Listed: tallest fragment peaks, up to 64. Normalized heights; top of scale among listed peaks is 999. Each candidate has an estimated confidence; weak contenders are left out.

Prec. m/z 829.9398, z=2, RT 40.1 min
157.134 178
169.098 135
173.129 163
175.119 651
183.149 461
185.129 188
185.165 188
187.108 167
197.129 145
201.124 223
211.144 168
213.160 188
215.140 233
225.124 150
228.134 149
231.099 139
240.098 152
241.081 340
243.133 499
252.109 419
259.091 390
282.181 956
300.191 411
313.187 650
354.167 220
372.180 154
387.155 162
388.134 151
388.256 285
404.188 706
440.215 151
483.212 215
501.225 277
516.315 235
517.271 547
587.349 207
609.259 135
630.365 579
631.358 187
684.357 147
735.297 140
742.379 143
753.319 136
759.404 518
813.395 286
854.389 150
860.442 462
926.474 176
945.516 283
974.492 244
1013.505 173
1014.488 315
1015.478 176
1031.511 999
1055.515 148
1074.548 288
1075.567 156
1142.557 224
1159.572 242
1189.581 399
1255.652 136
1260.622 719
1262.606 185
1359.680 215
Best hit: VSLVADENPFAQGALK 99%
Calculated mass: 1657.8675 Da
Precursor error: -1.5 ppm
Matched intensity: 24%
Backbone bonds with an ion: 9 of 15
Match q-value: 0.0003
Protein: Gelsolin (GSN, P06396)
Protein positions: 312-327
Species: Homo sapiens
Measured neutral mass: 1657.865 Da
Cleavage: one end was not made by the enzyme
Residues the ladder does not order: V1-S2, N8-F10, G13-K16
Peaks accounted for:
157.134 178 ?
169.098 135 b(2)-H2O
173.129 163 ?
175.119 651 ?
183.149 461 ?
185.129 188 ?
185.165 188 ?
187.108 167 b(2)
197.129 145 ?
201.124 223 ?
211.144 168 ?
213.160 188 ?
215.140 233 ?
225.124 150 ?
228.134 149 ?
231.099 139 ?
240.098 152 ?
241.081 340 ?
243.133 499 ?
252.109 419 ?
259.091 390 ?
282.181 956 b(3)-H2O
300.191 411 b(3)
313.187 650 ?
354.167 220 ?
372.180 154 ?
387.155 162 ?
388.134 151 ?
388.256 285 y(4)
404.188 706 ?
440.215 151 ?
483.212 215 ?
501.225 277 ?
516.315 235 y(5)
517.271 547 ?
587.349 207 y(6)
609.259 135 ?
630.365 579 ?
631.358 187 ?
684.357 147 ?
735.297 140 ?
742.379 143 ?
753.319 136 ?
759.404 518 ?
813.395 286 ?
854.389 150 ?
860.442 462 ?
926.474 176 ?
945.516 283 y(9)
974.492 244 ?
1013.505 173 ?
1014.488 315 ?
1015.478 176 ?
1031.511 999 ?
1055.515 148 b(10)-NH3
1074.548 288 y(10)
1075.567 156 ?
1142.557 224 ?
1159.572 242 ?
1189.581 399 y(11)
1255.652 136 ?
1260.622 719 y(12)
1262.606 185 ?
1359.680 215 y(13)

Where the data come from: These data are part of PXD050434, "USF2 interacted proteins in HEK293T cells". Sample organism: Homo sapiens. Sample details: strain: HEK293T; material: cells; genotype: overexpression of GFP-USF2; treatment: GFP-Trap pull-down (bait GFP-USF2); extract: GFP-Trap eluate. Protease: trypsin. For these measurements the instrument was Orbitrap Exploris 240 and fragmentation was done by HCD.